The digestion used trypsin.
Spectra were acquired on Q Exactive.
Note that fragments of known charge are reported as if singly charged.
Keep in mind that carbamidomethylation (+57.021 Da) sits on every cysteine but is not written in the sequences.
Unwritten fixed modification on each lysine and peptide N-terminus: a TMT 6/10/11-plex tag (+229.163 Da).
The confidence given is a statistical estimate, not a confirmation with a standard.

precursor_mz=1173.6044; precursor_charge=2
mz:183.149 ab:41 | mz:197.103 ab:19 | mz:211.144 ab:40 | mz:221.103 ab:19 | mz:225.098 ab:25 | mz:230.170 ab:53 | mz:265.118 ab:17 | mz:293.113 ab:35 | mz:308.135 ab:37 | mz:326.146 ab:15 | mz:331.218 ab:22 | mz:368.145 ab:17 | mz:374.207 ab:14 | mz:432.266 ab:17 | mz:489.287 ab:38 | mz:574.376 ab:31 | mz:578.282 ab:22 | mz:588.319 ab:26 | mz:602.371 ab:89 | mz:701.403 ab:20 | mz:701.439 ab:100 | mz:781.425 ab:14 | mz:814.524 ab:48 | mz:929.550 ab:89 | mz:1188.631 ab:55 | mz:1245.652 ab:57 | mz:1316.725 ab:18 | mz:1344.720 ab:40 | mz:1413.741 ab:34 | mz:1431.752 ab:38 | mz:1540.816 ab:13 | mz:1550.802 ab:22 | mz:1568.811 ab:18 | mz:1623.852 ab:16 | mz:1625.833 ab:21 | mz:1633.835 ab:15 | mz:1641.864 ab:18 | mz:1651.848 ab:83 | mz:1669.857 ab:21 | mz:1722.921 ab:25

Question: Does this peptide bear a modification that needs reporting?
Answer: No, there is none to report.

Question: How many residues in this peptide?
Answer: Number of residues: 21.

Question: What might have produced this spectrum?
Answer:
#1 TTGIVLDSGDGVSHTVPIYEG [high]

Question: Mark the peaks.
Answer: 183.149: int(PI-CO), 197.103: int(SH-CO), 211.144: int(PI), 225.098: int(SH), 230.170: whole tag, 265.118: int(YE-CO), 293.113: int(YE), 308.135: int(SHT-H2O), 326.146: int(SHT), 331.218: b1+, 368.145: y3+, 374.207: int(PIY), 432.266: b2+, 489.287: b3+, 574.376: a4+, 578.282: y5+, 602.371: b4+, 701.439: b5+, 814.524: b6+, 929.550: b7+, 1188.631: b10+, 1245.652: b11+, 1316.725: a12+, 1344.720: b12+, 1413.741: b13-H2O+, 1431.752: b13+, 1540.816: a14+, 1550.802: b14-H2O+, 1568.811: b14+, 1641.864: a15+, 1651.848: b15-H2O+, 1669.857: b15+

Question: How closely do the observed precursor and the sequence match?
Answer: The mass error is -0.5 ppm, as the calculated m/z is 1173.6050.

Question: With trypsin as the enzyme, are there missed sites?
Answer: No missed sites.

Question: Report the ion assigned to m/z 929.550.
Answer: Identity of m/z 929.550: b7+ - the first 7 residues (TTGIVLD), charge 1+.